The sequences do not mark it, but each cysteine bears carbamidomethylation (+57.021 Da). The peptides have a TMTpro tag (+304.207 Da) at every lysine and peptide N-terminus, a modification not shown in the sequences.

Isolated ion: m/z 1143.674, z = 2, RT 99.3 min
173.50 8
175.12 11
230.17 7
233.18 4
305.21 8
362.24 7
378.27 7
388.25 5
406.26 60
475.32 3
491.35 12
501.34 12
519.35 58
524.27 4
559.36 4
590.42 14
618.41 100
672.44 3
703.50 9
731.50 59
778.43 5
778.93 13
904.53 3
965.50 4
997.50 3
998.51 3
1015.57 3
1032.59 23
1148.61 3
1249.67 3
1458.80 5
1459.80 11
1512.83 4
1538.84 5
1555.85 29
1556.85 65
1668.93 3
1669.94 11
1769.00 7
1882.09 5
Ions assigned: y1 +R 175.12 | y5 559.36 | y6 +I 672.44 | y8 +TM 904.53 | y9 +Q 1032.59 | y13 1458.80 | y14 +P 1555.85 | y14^2+ 778.43 | y15 +L 1668.93 | b1 +T 406.26 | b2 +I 519.35 | b3 +V 618.41 | b4 +L 731.50 | y9-NH3 1015.57 | b2-H2O 501.34 | a1 378.27 | a2 491.35 | a3 590.42 | a4 703.50 | internal-PPLTD 524.27 | intact tag 305.21
First choice: TIVLPPLTDQTMIGTLLR - 0.99
Monoisotopic mass: 2285.3353 Da | Explained intensity: 72% | Cleavages seen: 10 of 17 | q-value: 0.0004 | From protein: Protein unc-13 homolog A (Unc13a, Q62768) | Location: 1402-1419 | Protein's organism: Rattus norvegicus

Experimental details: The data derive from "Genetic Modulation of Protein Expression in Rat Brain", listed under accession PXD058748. The biological material was derived from Rattus norvegicus. The sample: material: whole brain. Protein digestion was performed with trypsin. Note that the data were acquired on Orbitrap Fusion with HCD fragmentation.